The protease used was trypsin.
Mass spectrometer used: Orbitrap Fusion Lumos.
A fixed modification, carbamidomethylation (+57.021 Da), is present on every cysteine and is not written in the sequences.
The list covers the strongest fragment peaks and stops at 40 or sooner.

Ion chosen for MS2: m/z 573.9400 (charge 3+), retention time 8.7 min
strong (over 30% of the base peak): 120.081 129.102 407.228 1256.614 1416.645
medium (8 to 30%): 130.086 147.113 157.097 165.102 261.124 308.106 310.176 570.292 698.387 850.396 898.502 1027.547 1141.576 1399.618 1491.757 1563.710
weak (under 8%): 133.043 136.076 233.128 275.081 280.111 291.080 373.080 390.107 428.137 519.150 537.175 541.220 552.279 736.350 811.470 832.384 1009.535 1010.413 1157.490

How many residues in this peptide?
The peptide has 14 residues.

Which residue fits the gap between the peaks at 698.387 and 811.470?
For a gap of 113.083, the match is leucine or isoleucine (L/I), with residue mass 113.084.

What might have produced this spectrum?
GVFCNDESIKYPYK (0.99)

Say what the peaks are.
129.102  a2
120.081  Imm-F
407.228  y3
1416.645  y11
1256.614  y10
570.292  y4
898.502  y7
1563.710  y12
698.387  y5
308.106  FC internal
147.113  y1
1027.547  y8
1399.618  y11-NH3
157.097  b2
310.176  y2
261.124  YP internal
130.086  y1-NH3
133.043  Imm-C(cam)
390.107  CND internal
233.128  YP-CO internal
811.470  y6
136.076  Imm-Y
275.081  CN internal
280.111  FC-CO internal
1009.535  y8-H2O
552.279  y4-H2O
537.175  FCND internal
519.150  CNDE internal

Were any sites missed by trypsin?
After K10; 1 in total.